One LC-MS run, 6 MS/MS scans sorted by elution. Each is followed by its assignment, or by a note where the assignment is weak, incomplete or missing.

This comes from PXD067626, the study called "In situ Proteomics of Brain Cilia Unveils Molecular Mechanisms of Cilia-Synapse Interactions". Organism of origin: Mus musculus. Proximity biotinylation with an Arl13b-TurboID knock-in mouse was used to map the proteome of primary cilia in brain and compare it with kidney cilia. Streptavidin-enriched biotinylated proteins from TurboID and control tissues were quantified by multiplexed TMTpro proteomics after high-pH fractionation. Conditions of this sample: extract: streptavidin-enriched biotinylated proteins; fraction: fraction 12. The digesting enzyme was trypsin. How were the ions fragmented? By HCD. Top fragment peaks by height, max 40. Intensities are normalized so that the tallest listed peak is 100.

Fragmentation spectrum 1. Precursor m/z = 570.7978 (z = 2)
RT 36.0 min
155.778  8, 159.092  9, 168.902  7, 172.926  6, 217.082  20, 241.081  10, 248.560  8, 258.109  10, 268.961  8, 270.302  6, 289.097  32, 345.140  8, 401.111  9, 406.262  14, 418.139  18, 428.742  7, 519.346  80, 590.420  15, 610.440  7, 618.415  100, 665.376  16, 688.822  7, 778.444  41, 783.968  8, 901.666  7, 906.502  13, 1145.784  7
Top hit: [+304.2071]-TIVC[+57.0215]QES - probable, 95%
Calculated monoisotopic mass: 1139.5817 Da; Explained intensity: 73%; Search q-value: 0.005
Fragment assignments:
y2-H2O	217.082
internal QE	258.109
internal C[+57.0215]Q	289.097
y3-H2O	345.140
b1	406.262
internal C[+57.0215]QE	418.139
b2	519.346
a3	590.420
b3	618.415
b4	778.444
b5	906.502

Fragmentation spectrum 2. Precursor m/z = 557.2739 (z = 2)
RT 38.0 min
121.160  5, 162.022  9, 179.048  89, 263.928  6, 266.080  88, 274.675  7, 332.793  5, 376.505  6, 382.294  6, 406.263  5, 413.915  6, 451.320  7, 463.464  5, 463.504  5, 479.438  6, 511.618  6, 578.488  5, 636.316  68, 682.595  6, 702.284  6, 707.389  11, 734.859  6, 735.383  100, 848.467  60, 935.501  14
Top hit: [+304.2071]-TDDVISC[+57.0215] - confident, 98%
Calculated monoisotopic mass: 1112.5344 Da; Explained intensity: 81%; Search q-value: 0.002
Fragment assignments:
y1	179.048
y2	266.080
b1	406.263
b3	636.316
a4	707.389
b4	735.383
b5	848.467
b6	935.501

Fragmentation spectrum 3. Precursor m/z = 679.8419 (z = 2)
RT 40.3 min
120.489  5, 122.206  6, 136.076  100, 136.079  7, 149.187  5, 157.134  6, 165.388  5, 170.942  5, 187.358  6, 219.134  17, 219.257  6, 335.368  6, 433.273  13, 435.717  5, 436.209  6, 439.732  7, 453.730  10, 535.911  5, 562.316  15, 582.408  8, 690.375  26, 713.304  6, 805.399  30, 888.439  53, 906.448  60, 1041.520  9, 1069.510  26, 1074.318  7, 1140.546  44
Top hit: [+304.2071]-QEQDTYALS - confident, 99%
Calculated monoisotopic mass: 1357.6686 Da; Explained intensity: 78%; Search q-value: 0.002
Fragment assignments:
imm Y	136.076
y2	219.134
b1	433.273
b2	562.316
b3	690.375
b4	805.399
b5-H2O	888.439
b5	906.448
a6	1041.520
b6	1069.510
b7	1140.546

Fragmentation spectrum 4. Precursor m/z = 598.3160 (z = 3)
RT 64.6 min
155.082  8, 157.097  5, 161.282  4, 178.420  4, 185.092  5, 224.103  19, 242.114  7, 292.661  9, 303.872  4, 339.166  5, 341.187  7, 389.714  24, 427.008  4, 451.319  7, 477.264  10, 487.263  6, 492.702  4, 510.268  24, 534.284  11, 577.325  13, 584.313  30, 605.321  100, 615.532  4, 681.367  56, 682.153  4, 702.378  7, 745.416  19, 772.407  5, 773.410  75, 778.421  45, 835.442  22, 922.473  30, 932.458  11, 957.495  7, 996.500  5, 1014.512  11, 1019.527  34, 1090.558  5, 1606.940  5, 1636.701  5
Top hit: [+304.2071]-GDGAPAPSGPPPPGTGR with an M+1 precursor - confident, 99%
Calculated monoisotopic mass: 1790.9236 Da; Explained intensity: 91%; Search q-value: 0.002
Fragment assignments:
internal GP	155.082
internal PS-CO	157.097
internal PS	185.092
internal PSG-H2O	224.103
internal PSG	242.114
y6^2	292.661
internal PSGP	339.166
y7^2	341.187
y8^2	389.714
b2	477.264
y5	487.263
y11^2	510.268
b3	534.284
a4	577.325
y6	584.313
b4	605.321
y7	681.367
b5	702.378
a6	745.416
b6	773.410
y8	778.421
y9	835.442
y10	922.473
b8	957.495
b9-H2O	996.500
b9	1014.512
y11	1019.527
y12	1090.558

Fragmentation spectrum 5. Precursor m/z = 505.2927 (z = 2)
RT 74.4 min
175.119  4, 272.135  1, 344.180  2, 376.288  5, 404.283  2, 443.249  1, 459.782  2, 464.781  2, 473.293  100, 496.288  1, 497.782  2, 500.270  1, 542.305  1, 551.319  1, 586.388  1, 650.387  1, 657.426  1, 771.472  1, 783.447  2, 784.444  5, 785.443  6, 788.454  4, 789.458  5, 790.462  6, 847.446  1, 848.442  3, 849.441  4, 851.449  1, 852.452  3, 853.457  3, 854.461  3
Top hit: [+304.2071]-VM[+15.9949]VAGGR - possible, 45%
Fragment assignments:
y1	175.119
y3-NH3	272.135
a1	376.288
b1	404.283
precursor-CH4SO^2	473.293
precursor-H2O^2	496.288
y6-CH4SO	542.305
b2	551.319
b3-CH4SO	586.388
b3	650.387
b4-CH4SO	657.426
b6-CH4SO	771.472

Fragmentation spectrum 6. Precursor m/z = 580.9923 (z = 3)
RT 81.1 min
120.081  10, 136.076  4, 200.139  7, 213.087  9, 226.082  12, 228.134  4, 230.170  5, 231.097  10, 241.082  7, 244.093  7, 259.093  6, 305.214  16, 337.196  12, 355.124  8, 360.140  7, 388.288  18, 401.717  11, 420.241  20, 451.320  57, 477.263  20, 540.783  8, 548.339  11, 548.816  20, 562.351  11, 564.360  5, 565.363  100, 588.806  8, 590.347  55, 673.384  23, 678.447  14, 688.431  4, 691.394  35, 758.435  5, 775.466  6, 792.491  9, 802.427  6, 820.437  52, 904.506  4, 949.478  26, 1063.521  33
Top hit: [+304.2071]-N[+0.9840]GITEENLNK[+304.2071] - confident, 99%
Calculated monoisotopic mass: 1739.9551 Da; Explained intensity: 83%; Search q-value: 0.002
Fragment assignments:
internal NL-CO	200.139
internal TE-H2O	213.087
internal EN-H2O	226.082
internal NL	228.134
internal TE	231.097
internal EE-H2O	241.082
internal EN	244.093
internal EE	259.093
whole tag	305.214
internal TEE	360.140
b1	420.241
y1	451.320
b2	477.263
y2-NH3	548.339
a3	562.351
y2	565.363
b3	590.347
b4-H2O	673.384
y3	678.447
b4	691.394
y4-NH3	775.466
y4	792.491
b5-H2O	802.427
b5	820.437
y5-NH3	904.506
b6	949.478
b7	1063.521